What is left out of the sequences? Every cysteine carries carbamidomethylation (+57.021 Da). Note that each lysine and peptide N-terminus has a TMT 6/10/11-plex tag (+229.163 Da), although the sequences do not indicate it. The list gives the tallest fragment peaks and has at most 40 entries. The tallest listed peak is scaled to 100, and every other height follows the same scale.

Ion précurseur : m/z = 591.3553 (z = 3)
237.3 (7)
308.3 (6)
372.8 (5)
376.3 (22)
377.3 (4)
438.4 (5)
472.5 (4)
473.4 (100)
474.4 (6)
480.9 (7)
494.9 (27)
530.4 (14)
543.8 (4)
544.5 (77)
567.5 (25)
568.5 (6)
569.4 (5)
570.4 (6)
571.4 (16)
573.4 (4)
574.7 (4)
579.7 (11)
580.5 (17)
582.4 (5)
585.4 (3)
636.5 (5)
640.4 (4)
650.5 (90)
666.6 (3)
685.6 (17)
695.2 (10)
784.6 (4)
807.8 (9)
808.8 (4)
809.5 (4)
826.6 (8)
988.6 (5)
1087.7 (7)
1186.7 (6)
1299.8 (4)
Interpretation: NRDEMLVVLPK
ID confidence: near certain, 99%
Close rivals: nothing close
Modified residues: only the fixed ones
Molecular formula: C73[13C]8H140N18[15N]2O21S
Share of listed intensity explained: 73%
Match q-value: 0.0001
Species: Homo sapiens
Measured neutral mass: 1771.044 Da
Stretches of unproven order: N1-D3
Fragment assignments:
ion	m/z
y1	376.3
y2	473.4
y2^2	237.3
y4	685.6
y5	784.6
y8^2	579.7
b3^2	308.3
b4^2	372.8
b5^2	438.4
b6	988.6
b6^2	494.9
b7	1087.7
b7^2	544.5
b8	1186.7
b9	1299.8
b9^2	650.5
y8-H2O^2	570.4
a2	472.5
y1 M+1	377.3
y2 M+1	474.4

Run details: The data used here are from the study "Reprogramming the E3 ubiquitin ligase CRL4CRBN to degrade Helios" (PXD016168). In terms of species, the sample is from Homo sapiens. Sample details: run type: fraction series; strain: Jurkat; material: cells; health: T-cell acute lymphoblastic leukemia cell line; time: 4 hours; tmt channels: vehicle (DMSO) x3, ALV1 1 µM, ALV2 1 µM; fraction: 19. Protein cleavage by trypsin. Instrument: Orbitrap Fusion Lumos (fragmentation by CID). Fragment tolerance: 0.5 m/z.